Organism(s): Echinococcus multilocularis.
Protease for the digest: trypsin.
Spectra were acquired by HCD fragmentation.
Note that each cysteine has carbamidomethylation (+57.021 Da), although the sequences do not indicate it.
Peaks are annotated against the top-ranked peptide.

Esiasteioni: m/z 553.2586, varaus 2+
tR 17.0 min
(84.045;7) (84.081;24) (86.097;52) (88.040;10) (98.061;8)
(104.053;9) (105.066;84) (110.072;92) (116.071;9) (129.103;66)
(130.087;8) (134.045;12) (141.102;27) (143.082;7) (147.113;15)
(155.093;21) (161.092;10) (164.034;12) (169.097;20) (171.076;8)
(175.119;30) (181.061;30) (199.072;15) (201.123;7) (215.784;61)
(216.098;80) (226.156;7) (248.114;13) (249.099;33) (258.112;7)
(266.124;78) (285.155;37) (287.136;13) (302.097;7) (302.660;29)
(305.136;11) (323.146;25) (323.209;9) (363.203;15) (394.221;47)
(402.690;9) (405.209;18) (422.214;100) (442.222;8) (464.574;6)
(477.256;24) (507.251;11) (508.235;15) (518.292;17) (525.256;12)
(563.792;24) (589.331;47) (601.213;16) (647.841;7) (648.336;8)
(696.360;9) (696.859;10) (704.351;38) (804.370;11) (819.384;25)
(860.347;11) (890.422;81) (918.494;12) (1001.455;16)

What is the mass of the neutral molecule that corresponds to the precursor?
1104.503 Da; that is (m/z − 1.00728) times 2.

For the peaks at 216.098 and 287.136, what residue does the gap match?
They sit 71.038 apart, and that matches alanine (A) (residue mass 71.037).

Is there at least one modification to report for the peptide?
Nope.

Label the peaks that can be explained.
y1 175.119, y3 405.209, y4 518.292, y5 589.331, y6 704.351, y7 819.384, y8 890.422, b2 216.098, b3 287.136, y9-NH3 1001.455, b2-NH3 199.072, int. ADD 302.097, immonium E-H2O 84.045, immonium L/I 86.097, immonium D 88.040

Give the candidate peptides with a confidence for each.
SQADDALTER
How sure: 99%

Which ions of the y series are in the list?
y1, y3, y4, y5, y6, y7 and y8.